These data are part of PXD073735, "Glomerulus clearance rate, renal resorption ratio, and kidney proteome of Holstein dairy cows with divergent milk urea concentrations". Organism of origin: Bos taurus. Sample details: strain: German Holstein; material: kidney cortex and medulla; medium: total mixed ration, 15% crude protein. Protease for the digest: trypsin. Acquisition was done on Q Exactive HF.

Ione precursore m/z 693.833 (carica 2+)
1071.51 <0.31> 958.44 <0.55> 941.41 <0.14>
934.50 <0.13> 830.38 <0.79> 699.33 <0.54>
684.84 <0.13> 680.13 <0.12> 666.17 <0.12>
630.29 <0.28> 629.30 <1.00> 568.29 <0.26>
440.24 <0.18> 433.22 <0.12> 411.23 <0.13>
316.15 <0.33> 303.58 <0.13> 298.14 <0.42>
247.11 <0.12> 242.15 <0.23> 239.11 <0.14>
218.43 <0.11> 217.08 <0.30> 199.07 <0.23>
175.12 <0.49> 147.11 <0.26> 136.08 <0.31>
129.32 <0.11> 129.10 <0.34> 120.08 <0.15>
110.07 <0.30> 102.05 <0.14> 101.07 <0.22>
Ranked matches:
  ESVLQMMQAGHR [0.99]
Formula: C56H95N19O18S2
Monoisotopic mass: 1385.6544 Da
Intensity explained: 62%
Bonds covered: 8 of 11
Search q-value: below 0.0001
Neutral mass: 1385.651 Da
What each peak is:
y7 830.38
y8 958.44
y6 699.33
y1 175.12
b3-H2O 298.14
b3 316.15
y9 1071.51
imm H 110.07
b2 217.08
y5 568.29
b2-H2O 199.07
int(LQ) 242.15
imm Q 101.07
y4 440.24
y8-NH3 941.41
a1 102.05
b4-H2O 411.23
prec-H2O++ 684.84